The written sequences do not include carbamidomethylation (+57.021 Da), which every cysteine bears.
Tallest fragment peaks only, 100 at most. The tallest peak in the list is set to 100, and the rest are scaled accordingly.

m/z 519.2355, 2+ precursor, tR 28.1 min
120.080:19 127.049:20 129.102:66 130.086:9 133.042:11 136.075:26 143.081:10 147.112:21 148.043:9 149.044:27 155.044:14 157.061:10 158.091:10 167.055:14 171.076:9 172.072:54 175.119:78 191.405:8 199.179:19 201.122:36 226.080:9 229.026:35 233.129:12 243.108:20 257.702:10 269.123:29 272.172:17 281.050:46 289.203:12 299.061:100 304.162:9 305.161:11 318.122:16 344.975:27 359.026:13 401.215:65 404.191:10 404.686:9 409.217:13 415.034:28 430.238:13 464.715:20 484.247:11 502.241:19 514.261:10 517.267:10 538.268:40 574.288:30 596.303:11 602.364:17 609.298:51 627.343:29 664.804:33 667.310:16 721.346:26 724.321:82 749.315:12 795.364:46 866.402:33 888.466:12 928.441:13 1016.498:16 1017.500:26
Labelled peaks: 175.119 (y1 +R) | 409.217 (y3 +SF) | 538.268 (y4 +E) | 609.298 (y5 +A) | 724.321 (y6 +D) | 795.364 (y7 +A) | 866.402 (y8 +A) | 172.072 (b2 +GN) | 243.108 (b3 +A) | 158.091 (y1-NH3) | 305.161 (y2-NH3) | 155.044 (b2-NH3) | 226.080 (b3-NH3) | 120.080 (imm F)
Candidate sequences:
* GNAADAESFR, 99%
Mods: none
Formula: C42H64N14O17
Theoretical neutral mass: 1036.4574 Da
Protein match: Zinc finger protein 483 (ZNF483, Q8TF39)
Neutral mass: 1036.456 Da
Another precursor seems to contribute: LIERDPYEHPER, 3+, precursor 518.59. Ions: 304.162 (y2) | 401.215 (y3) | 627.343 (b5) | 667.310 (y5) | 1016.498 (b8)

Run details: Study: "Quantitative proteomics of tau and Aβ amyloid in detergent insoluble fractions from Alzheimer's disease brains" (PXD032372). The sample is from Homo sapiens. Sample details: material: frontal cortex; clinical group: Alzheimer's disease. Enzyme used for proteolysis: trypsin. Fragment spectra were generated by HCD and measured on Orbitrap Eclipse.